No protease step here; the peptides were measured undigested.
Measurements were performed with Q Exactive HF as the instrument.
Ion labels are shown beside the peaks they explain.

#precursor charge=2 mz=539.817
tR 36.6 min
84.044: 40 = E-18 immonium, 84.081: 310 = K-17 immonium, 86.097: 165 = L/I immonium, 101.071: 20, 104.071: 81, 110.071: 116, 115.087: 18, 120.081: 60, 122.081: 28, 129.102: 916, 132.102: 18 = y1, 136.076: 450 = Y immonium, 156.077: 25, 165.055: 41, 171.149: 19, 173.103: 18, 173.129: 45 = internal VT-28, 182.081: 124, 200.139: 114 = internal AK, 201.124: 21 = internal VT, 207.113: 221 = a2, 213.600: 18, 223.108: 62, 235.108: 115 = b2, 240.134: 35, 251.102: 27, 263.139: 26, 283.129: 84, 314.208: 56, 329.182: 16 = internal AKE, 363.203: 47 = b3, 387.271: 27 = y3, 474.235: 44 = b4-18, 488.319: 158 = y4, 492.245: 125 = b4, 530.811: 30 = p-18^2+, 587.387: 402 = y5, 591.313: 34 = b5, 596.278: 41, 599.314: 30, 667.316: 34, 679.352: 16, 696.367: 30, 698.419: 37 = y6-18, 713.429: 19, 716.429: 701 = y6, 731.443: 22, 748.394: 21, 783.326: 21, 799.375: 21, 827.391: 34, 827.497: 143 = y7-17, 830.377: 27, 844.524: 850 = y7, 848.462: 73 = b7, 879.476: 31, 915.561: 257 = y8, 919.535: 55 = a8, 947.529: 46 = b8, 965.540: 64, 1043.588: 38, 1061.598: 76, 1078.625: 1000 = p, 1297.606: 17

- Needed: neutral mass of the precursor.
  That works out to 1077.619 Da: (m/z − 1.00728) × 2.

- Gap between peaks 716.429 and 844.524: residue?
  The separation is 128.095, consistent with lysine (K) at residue mass 128.095.

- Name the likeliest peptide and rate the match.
  YAKEVTRVL (confidence 0.99)

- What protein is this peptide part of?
  Transforming growth factor beta-1 proprotein (TGFB1, P01137, Homo sapiens), residues 104 to 112.

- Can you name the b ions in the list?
  b2, b3, b4, b5, b7 and b8.

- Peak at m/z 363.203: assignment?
  Peak at m/z 363.203, assigned b3: the first 3 residues (YAK), charge 1+.

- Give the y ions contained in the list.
  y1, y3, y4, y5, y6, y7 and y8.